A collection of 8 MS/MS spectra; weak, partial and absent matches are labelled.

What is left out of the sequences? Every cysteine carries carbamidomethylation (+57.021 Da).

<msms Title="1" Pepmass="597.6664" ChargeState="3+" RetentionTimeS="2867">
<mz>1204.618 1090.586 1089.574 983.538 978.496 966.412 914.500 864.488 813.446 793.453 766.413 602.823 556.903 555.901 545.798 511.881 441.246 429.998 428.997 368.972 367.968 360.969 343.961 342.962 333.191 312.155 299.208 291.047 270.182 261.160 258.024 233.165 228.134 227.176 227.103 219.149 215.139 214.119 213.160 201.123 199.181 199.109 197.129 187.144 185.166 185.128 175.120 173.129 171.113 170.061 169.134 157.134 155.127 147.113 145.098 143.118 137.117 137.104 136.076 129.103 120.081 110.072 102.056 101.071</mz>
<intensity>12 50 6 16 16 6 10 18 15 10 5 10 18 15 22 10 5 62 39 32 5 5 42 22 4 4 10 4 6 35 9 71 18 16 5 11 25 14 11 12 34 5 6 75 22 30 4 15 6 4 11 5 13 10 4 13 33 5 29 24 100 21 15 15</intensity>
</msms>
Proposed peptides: {"IFVGGLNPEATEEK[Label:13C(6)15N(2)]IR[Label:13C(6)15N(4)]": 0.65, "something else": 0.35}
Precursor neutral mass: 1789.977 Da
Peak labels:
102.056	E immonium
120.081	F immonium
185.128	y1
214.119	internal-VGG
228.134	internal-GGL
233.165	a2
261.160	b2
545.798	y9 2+
602.823	y10 2+
793.453	y6
864.488	y7
1090.586	y9
1204.618	y10

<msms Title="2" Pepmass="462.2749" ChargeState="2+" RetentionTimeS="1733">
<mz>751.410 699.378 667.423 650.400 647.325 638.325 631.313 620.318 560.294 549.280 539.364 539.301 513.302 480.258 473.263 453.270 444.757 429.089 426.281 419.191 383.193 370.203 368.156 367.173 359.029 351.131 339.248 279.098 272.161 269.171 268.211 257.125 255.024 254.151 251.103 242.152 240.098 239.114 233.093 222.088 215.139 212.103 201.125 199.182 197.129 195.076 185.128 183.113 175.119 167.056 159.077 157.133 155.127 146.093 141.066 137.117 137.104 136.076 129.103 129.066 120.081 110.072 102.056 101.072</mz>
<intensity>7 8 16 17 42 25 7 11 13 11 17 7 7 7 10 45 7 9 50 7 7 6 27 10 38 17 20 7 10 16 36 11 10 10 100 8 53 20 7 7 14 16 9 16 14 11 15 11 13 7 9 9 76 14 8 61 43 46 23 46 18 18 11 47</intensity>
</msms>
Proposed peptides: {"QQQLSALK[Label:13C(6)15N(2)]": 0.99}
Share of listed intensity explained: 43%
From protein: Myosin-10 (MYH10, P35580)
Precursor neutral mass: 922.535 Da
Peak labels:
101.072	a1
137.117	y1-H2O
155.127	y1
239.114	b2-H2O
240.098	b2-NH3
254.151	internal-LSA-H2O
257.125	b2
268.211	y2
272.161	internal-LSA
339.248	y3
367.173	b3-H2O
368.156	b3-NH3
426.281	y4
453.270	prec-H2O 2+
480.258	b4-H2O
539.364	y5
638.325	b6-H2O
650.400	y6-NH3
667.423	y6
751.410	b7-H2O

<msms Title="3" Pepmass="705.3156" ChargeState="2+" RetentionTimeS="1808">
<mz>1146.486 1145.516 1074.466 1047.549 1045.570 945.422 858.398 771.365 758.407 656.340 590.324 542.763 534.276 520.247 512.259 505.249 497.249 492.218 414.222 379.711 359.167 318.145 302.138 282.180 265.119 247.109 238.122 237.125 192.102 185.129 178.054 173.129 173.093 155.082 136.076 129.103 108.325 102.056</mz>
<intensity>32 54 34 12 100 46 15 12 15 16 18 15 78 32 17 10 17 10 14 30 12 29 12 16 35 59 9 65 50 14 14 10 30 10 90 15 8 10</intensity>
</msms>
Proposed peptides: {"YTAESSDTLCPR[Label:13C(6)15N(4)]": 0.99}
Share of listed intensity explained: 50%
From protein: Isoleucine--tRNA ligase, mitochondrial (IARS2, Q9NSE4)
Precursor neutral mass: 1408.617 Da
Peak labels:
102.056	E immonium
136.076	Y immonium
155.082	internal-TA-H2O
173.093	internal-TA
185.129	y1
237.125	a2
247.109	b2-H2O
265.119	b2
282.180	y2
318.145	b3-H2O
656.340	y5
771.365	y6
858.398	y7
945.422	y8
1074.466	y9
1145.516	y10

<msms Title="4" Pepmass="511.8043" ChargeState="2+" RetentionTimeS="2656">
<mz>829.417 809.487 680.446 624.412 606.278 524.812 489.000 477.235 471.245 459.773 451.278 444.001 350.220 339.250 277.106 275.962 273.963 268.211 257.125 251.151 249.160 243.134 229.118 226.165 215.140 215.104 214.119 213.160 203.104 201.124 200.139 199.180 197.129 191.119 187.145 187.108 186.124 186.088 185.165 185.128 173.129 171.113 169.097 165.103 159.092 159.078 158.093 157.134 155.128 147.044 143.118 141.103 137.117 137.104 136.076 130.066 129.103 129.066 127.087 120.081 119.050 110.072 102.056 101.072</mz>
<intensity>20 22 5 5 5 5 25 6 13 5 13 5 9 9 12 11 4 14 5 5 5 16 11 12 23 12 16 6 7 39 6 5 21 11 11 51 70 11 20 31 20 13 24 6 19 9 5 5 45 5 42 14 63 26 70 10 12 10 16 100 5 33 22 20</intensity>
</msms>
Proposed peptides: {"NVEVIELAK[Label:13C(6)15N(2)]": 0.70, "something else": 0.30}
Precursor neutral mass: 1021.594 Da
Peak labels:
102.056	E immonium
137.117	y1-H2O
155.128	y1
186.124	a2
214.119	b2
226.165	y2
339.250	y3
680.446	y6
809.487	y7

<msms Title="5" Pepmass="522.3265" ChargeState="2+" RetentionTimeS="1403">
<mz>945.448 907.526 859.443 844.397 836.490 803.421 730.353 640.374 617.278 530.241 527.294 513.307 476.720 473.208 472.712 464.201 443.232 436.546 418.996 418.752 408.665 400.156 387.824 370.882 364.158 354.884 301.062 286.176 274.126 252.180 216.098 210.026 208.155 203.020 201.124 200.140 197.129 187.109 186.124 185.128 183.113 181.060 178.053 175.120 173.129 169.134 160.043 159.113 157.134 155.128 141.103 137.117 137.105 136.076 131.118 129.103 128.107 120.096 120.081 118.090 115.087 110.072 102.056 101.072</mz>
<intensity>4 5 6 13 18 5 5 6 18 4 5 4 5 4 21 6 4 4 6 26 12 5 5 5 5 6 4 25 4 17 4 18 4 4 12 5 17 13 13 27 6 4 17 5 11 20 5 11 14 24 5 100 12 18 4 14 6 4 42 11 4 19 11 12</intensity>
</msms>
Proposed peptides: {"K[Label:13C(6)15N(2)]APVISSTPK[Label:13C(6)15N(2)]": 0.75, "something else": 0.25}
Precursor neutral mass: 1042.638 Da
Peak labels:
137.117	y1-H2O
155.128	y1
208.155	b2
252.180	y2
418.752	y8 2+
527.294	y5
640.374	y6
836.490	y8
907.526	y9

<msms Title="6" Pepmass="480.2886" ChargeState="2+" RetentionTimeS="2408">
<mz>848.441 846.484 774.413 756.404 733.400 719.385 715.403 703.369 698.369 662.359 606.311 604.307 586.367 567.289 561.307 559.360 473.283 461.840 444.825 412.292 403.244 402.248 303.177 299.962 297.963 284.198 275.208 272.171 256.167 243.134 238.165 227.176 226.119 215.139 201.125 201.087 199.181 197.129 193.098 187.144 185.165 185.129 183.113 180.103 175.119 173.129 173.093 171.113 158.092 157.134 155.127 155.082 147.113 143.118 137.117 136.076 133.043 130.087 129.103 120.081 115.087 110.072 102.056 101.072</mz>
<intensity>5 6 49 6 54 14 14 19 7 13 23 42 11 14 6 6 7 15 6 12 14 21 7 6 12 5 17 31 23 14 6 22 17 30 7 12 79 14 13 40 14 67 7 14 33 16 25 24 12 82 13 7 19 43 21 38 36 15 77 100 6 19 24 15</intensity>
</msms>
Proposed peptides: {"LLATASFTK[Label:13C(6)15N(2)]": 0.90}
Share of listed intensity explained: 23%
From protein: Protein ELYS (AHCTF1, Q8WYP5)
Precursor neutral mass: 958.563 Da
Peak labels:
120.081	F immonium
137.117	y1-H2O
155.127	y1
199.181	a2
227.176	b2
238.165	y2-H2O
403.244	y3
561.307	y5
662.359	y6
733.400	y7
846.484	y8

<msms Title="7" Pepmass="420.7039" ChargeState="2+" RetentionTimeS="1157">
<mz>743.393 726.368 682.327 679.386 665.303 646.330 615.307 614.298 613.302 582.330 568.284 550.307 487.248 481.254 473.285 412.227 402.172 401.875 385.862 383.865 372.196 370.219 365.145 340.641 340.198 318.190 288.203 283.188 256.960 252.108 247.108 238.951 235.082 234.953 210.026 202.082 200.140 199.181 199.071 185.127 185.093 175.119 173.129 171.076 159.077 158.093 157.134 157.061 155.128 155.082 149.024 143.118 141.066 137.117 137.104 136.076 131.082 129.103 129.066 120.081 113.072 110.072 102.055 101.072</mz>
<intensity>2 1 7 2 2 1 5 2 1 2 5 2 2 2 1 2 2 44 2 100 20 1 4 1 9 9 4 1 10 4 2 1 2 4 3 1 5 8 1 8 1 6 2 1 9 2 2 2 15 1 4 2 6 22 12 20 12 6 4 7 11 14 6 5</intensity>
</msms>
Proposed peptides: {"GTNSYYK[Label:13C(6)15N(2)]": 0.85, "something else": 0.15}
Share of listed intensity explained: 23%
From protein: Poly [ADP-ribose] polymerase 1 (PARP1, P09874)
Precursor neutral mass: 839.393 Da
Peak labels:
131.082	a2
136.076	Y immonium
137.117	y1-H2O
141.066	b2-H2O
155.128	y1
159.077	b2
318.190	y2
481.254	y3
568.284	y4
665.303	y5-NH3
682.327	y5

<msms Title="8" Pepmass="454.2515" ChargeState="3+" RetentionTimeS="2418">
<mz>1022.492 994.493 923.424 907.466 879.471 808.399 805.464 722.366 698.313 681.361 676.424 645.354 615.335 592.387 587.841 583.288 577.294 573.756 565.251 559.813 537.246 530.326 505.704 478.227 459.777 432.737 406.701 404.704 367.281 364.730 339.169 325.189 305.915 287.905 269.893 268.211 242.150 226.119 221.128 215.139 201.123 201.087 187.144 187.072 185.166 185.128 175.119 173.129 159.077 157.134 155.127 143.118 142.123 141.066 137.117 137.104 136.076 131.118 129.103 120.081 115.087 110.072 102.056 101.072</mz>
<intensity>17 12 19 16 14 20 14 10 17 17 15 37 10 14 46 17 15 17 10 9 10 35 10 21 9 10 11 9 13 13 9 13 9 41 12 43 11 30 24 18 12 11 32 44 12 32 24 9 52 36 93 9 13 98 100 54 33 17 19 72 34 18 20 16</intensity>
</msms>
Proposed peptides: {"ADDGR[Label:13C(6)15N(4)]PFPQVIK[Label:13C(6)15N(2)]": 0.99}
Share of listed intensity explained: 38%
From protein: Fructose-bisphosphate aldolase A (ALDOA, P04075)
Precursor neutral mass: 1359.733 Da
Peak labels:
101.072	Q immonium
120.081	F immonium
137.117	y1-H2O
155.127	y1
159.077	a2
187.072	b2
268.211	y2
325.189	internal-PQV
339.169	internal-DGR[Label:13C(6)15N(4)]
367.281	y3
530.326	y9 2+
587.841	y10 2+
592.387	y5
645.354	y11 2+

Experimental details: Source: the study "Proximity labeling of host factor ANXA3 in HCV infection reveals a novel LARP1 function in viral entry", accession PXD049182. Recorded for this sample: organism: Homo sapiens; hepatitis C virus; strain: Huh7.5; material: cell lysate streptavidin pull-down; extract: biotinylated proteins, streptavidin enrichment, in-gel trypsin digest. The peptides come from proteins digested with trypsin. Which instrument and fragmentation? Q Exactive and HCD.